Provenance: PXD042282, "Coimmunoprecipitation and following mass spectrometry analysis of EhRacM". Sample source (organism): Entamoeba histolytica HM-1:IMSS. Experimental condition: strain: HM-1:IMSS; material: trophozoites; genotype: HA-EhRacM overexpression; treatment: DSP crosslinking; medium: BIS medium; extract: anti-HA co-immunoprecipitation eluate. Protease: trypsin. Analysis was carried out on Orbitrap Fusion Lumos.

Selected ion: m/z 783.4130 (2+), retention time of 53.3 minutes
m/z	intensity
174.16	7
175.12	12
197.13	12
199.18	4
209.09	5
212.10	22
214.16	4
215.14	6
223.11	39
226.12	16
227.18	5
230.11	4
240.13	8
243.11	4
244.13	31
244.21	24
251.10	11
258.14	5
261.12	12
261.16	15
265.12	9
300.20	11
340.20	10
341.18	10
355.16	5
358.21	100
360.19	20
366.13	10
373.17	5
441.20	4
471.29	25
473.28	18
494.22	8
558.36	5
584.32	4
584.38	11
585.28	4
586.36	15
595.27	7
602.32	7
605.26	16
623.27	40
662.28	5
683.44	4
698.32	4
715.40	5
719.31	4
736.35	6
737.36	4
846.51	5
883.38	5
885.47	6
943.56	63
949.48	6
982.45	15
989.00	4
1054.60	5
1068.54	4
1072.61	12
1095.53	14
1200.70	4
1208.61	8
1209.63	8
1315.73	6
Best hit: SYDKEPYVILPNK
Confidence in the match: confident, 99%
PTMs: none; Molecular formula: C73H112N16O22; Calculated monoisotopic mass: 1564.8137 Da; Error: -1.4 ppm; Share of listed intensity explained: 77%; Cleavages seen: 10 of 12; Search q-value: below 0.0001; From protein: Uncharacterized protein (EHI_047800, C4M7X1); Species: Entamoeba histolytica; Neutral mass: 1564.811 Da
Fragment ions: 261.16 y2, 358.21 y3, 471.29 y4, 584.38 y5, 683.44 y6, 846.51 y7, 943.56 y8, 1072.61 y9, 1200.70 y10, 1315.73 y11, 251.10 b2, 366.13 b3, 494.22 b4, 623.27 b5, 883.38 b7, 982.45 b8, 1095.53 b9, 1208.61 b10, 244.13 y2-NH3, 340.20 y3-H2O, 341.18 y3-NH3, 1054.60 y9-H2O, 605.26 b5-H2O, 223.11 a2, 595.27 a5, 199.18 int IL-CO, 212.10 int PN, 227.18 int IL, 240.13 int KE-H2O, 258.14 int KE, 261.12 int PY, 355.16 int DKE-H2O, 360.19 int PYV, 373.17 int DKE, 473.28 int PYVI, 586.36 int PYVIL, 1209.63 b10 13C